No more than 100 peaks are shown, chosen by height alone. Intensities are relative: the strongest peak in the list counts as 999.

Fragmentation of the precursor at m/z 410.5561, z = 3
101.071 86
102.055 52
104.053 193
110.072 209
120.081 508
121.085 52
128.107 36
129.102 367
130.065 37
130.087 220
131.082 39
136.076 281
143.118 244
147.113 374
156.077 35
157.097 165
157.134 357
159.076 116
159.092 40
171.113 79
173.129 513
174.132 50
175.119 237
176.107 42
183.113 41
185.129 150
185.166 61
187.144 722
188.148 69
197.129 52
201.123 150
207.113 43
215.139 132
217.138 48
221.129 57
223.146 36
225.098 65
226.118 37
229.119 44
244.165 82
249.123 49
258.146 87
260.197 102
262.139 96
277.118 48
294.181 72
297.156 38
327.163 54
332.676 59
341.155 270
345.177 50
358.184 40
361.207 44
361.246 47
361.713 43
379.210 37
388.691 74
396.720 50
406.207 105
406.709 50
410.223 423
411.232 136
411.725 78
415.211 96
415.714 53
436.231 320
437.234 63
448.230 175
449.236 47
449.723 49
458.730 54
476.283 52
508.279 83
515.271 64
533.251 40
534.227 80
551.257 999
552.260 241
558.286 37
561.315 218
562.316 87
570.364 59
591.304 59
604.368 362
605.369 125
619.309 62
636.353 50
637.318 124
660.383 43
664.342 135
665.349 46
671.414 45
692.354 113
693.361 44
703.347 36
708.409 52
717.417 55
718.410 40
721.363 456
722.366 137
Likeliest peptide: SLLSHTDLSTR
Confidence: 99%
Mods: none; Calculated mass: 1228.6412 Da; Bonds covered: 7 of 10; Order taken from the database: S1-L2, L8-T10
Peaks accounted for: imm(H) (110.072), a2 (173.129), a2+i (174.132), y1 (175.119), b2-H2O (183.113), b2 (201.123), y7-H2O²⁺ (406.207), y7-H2O²⁺+i (406.709), y7²⁺ (415.211), y7²⁺+i (415.714), y8-H2O²⁺ (449.723), y8²⁺ (458.730), y4 (476.283), y9²⁺ (515.271), y5 (591.304), y6 (692.354), y6+i (693.361)

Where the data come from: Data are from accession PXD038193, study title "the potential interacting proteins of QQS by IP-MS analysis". This sample is of Arabidopsis thaliana origin. Anthers at flower stages 12-15 were collected; proteins were immunoprecipitated via the FLAG or GFP tag and analysed by LC-MS/MS on an LTQ instrument. Experimental condition: material: anthers; time: flower stage 12-15; genotype: QQS overexpression (35S:QQS-GFP); extract: anti-GFP immunoprecipitation. Proteins were cut into peptides with trypsin. Acquisition details: instrument LTQ, fragmentation HCD.